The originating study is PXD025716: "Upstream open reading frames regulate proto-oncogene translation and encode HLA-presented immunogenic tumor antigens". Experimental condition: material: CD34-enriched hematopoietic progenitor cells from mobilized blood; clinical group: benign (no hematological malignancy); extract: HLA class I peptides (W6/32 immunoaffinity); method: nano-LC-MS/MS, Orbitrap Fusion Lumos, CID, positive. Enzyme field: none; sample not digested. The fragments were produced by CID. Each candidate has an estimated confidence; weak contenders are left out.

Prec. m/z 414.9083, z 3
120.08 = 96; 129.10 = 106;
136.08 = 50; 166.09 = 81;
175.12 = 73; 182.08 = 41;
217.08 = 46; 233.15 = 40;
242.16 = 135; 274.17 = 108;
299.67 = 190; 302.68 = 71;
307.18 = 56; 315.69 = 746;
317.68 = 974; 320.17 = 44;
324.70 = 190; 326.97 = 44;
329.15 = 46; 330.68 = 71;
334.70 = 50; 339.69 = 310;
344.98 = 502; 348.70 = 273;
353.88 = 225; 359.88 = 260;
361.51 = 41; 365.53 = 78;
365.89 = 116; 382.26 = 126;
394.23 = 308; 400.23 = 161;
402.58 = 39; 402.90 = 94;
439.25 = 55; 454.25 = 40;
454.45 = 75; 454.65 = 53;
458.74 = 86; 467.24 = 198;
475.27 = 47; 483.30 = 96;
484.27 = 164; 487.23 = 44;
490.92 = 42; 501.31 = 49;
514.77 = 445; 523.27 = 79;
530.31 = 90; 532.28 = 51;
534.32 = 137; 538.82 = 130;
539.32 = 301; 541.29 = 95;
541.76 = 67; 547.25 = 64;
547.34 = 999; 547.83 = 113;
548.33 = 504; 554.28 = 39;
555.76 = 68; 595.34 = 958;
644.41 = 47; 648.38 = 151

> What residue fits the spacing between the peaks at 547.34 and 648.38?
Gap: 101.04 | Match: threonine (T) | Residue mass: 101.05

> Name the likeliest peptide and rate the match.
RYFKTPRKF, 0.99

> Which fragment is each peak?
120.08 [imm(F)]; 136.08 [imm(Y)]; 166.09 [y1]; 274.17 [y4(2+)]; 315.69 [y5-18(2+)]; 320.17 [b2]; 324.70 [y5(2+)]; 339.69 [b5-18(2+)]; 348.70 [b5(2+)]; 382.26 [internal PRK]; 439.25 [a3]; 467.24 [b3]; 475.27 [b7(2+)]; 483.30 [internal KTPR]; 530.31 [y4-17]; 539.32 [b8(2+)]; 547.34 [y4]; 595.34 [b4]; 648.38 [y5]

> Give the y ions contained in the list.
y1, y4 and y5.

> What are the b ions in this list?
b2, b3, b4, b5, b7 and b8.

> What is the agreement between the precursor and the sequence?
The calculated value is m/z 414.9084, and the resulting error is -0.2 ppm.